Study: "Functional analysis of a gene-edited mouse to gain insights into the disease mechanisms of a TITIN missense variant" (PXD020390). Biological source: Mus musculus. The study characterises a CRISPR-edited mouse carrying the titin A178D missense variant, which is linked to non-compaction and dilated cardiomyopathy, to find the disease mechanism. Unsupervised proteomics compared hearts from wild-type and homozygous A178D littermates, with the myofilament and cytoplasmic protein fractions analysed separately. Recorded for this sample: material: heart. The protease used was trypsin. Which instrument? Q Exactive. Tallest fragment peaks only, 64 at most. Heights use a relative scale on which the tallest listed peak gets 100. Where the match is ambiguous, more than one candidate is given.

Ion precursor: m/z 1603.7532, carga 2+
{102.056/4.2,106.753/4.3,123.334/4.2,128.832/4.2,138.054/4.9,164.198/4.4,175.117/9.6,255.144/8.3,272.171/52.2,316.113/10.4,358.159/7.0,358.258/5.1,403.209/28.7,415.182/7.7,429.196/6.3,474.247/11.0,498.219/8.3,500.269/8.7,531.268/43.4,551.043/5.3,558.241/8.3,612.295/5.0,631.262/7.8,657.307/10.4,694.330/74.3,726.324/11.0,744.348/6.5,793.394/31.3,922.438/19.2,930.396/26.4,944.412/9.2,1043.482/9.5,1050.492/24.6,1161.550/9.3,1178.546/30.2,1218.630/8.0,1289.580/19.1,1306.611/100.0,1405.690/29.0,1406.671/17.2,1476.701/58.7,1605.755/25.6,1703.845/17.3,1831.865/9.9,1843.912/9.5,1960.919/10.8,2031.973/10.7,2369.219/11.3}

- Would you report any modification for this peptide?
  No, there is none to report.

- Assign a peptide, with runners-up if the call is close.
  VAEDLESEGLMAEEVQAVQQQEVYGAMPR
Est. probability: 99%

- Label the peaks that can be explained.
  102.056 Imm-E, 175.117 y1, 255.144 y2-NH3, 272.171 y2, 316.113 AED internal, 358.159 EDL internal, 403.209 y3, 415.182 b4, 429.196 AEDL internal, 474.247 y4, 531.268 y5, 657.307 b6, 694.330 y6, 726.324 b7-H2O, 744.348 b7, 793.394 y7, 922.438 y8, 930.396 b9, 1043.482 b10, 1050.492 y9, 1178.546 y10, 1289.580 y11-NH3, 1306.611 y11, 1405.690 y12, 1476.701 y13, 1703.845 y15

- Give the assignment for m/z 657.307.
  m/z 657.307: b6, the first 6 residues (VAEDLE), charge 1+.

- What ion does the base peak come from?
  The annotation at m/z 1306.611 is y11, which stands for the last 11 residues (QQQEVYGAMPR), charge 1+.

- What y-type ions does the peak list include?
  y1, y2, y3, y4, y5, y6, y7, y8, y9, y10, y11, y12, y13 and y15.

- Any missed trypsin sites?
  No.